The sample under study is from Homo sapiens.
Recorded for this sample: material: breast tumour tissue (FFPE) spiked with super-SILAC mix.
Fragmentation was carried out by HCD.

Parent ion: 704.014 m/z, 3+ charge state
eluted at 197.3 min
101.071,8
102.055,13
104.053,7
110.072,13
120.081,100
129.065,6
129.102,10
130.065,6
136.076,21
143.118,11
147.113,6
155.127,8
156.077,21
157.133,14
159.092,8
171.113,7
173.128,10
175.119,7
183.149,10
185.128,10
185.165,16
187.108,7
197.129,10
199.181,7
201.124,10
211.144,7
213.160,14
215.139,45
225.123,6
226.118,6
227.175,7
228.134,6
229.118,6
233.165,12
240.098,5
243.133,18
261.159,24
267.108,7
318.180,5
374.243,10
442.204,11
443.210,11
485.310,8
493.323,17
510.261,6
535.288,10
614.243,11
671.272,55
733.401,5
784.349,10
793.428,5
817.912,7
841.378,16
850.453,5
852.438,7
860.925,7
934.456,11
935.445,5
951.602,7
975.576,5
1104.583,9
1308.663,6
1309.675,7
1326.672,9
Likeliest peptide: ELFSPLHALNFGIGGDGTQH, probability 0.90
Modifications: none | Formula: C95H140N26O29 | Calculated mass: 2109.0280 Da | Backbone bonds with an ion: 8 of 19 | Protein: Platelet-activating factor acetylhydrolase IB subunit alpha1 (PAFAH1B3, Q15102) | Taxon: Homo sapiens | Residues the ladder does not order: E1-L2, S4-F11, G15-D16, G17-Q19
Peak annotations: 101.071 is imm(Q) | 102.055 is a(1) | 110.072 is imm(H) | 120.081 is imm(F) | 143.118 is int(GI-CO) | 156.077 is y(1) | 157.133 is int(AL-CO) | 171.113 is int(GI) | 183.149 is int(PL-CO) | 185.128 is int(AL) | 211.144 is int(PL) | 215.139 is a(2) | 225.123 is b(2)-H2O | 228.134 is int(LN) | 233.165 is int(LF-CO) | 243.133 is b(2) | 261.159 is int(LF) | 267.108 is y(2)-NH3 | 318.180 is int(FGI) | 442.204 is y(4) | 614.243 is y(6) | 671.272 is y(7) | 784.349 is y(8) | 841.378 is y(9) | 860.925 is y(17) 2+ | 934.456 is y(18) 2+ | 1104.583 is b(10)-H2O | 1308.663 is b(12)-H2O | 1309.675 is b(12)-H2O M+1 | 1326.672 is b(12)